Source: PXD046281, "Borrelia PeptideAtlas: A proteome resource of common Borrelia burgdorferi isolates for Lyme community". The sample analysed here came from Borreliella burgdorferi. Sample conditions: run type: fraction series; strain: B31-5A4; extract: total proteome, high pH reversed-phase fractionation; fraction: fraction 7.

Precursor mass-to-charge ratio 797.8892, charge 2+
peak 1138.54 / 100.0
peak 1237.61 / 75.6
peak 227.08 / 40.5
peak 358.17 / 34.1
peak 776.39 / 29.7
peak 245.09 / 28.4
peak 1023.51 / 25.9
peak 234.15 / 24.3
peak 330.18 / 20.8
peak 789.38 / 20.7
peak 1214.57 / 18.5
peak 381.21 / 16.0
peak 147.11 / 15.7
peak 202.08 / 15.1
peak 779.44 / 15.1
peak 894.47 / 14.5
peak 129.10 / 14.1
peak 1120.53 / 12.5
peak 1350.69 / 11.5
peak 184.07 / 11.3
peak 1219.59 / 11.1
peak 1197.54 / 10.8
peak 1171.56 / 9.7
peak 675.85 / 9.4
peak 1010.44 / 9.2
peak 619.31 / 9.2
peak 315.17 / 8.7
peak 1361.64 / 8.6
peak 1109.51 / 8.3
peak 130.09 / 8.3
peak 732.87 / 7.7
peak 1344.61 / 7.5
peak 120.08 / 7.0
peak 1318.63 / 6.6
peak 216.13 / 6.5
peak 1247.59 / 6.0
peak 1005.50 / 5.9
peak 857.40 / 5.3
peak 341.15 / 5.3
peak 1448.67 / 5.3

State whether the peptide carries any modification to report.
Yes, acetylation on the N-terminus and deamidation on N2.

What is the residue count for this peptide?
Peptide length = 13 residues.

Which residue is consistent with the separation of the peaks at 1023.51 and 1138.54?
They sit 115.03 apart, and that matches aspartate (D) (residue mass 115.03).

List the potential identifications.
1. (ac)-SN(deam)LVDEDRIEFSK (good)

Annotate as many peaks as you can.
120.08 = imm F, 129.10 = y(1)-H2O, 130.09 = y(1)-NH3, 147.11 = y(1), 216.13 = y(2)-H2O, 234.15 = y(2), 381.21 = y(3), 619.31 = y(10)++, 675.85 = y(11)++, 779.44 = y(6), 789.38 = p-NH3++, 894.47 = y(7), 1005.50 = y(8)-H2O, 1023.51 = y(8), 1120.53 = y(9)-H2O, 1138.54 = y(9), 1214.57 = b(10), 1219.59 = y(10)-H2O, 1237.61 = y(10), 1344.61 = b(11)-NH3, 1350.69 = y(11), 1361.64 = b(11), 1448.67 = b(12)